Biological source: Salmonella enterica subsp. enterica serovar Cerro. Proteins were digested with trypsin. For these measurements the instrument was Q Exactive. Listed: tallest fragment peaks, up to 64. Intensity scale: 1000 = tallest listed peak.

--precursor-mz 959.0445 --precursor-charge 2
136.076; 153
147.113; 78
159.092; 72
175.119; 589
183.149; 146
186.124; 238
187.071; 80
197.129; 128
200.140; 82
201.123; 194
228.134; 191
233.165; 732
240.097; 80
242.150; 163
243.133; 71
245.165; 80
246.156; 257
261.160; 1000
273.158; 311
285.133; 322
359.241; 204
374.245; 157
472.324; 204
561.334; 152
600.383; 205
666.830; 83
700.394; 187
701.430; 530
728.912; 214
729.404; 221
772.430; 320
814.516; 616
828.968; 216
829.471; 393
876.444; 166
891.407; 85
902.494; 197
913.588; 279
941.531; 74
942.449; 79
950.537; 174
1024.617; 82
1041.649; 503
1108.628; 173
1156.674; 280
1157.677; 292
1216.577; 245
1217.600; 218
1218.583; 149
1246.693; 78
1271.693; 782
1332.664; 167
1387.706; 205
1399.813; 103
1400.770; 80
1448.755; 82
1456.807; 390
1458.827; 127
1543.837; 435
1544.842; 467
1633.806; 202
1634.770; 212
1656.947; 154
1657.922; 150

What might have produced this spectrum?
#1 LFLSGKDDQVLTQLIAR [99%]

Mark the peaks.
261.160 b2
1271.693 y11
233.165 a2
814.516 y7
175.119 y1
701.430 y6
1041.649 y9
1544.842 y14+i
1543.837 y14
829.471 y15²⁺+i
1456.807 y13
772.430 y14²⁺
273.158 internal SGK
1157.677 y10+i
1156.674 y10
913.588 y8
246.156 y2
186.124 internal GK
828.968 y15²⁺
728.912 y13²⁺
600.383 y5
472.324 y4
359.241 y3
902.494 y16²⁺
201.123 internal LS
228.134 internal QV
700.394 y12²⁺
950.537 prec-NH3²⁺
876.444 b8
242.150 internal QL
374.245 b3
1656.947 y15
1399.813 y12
200.140 internal QV-CO
1024.617 y9-NH3

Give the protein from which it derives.
UvrABC system protein C (uvrC, O66041, Salmonella typhimurium), residues 197 to 213 (other genes whose proteins hold it: 2).

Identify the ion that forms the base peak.
Ion b2 is the peak at m/z 261.160: the first 2 residues (LF), charge 1+.

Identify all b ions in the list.
b2, b3 and b8.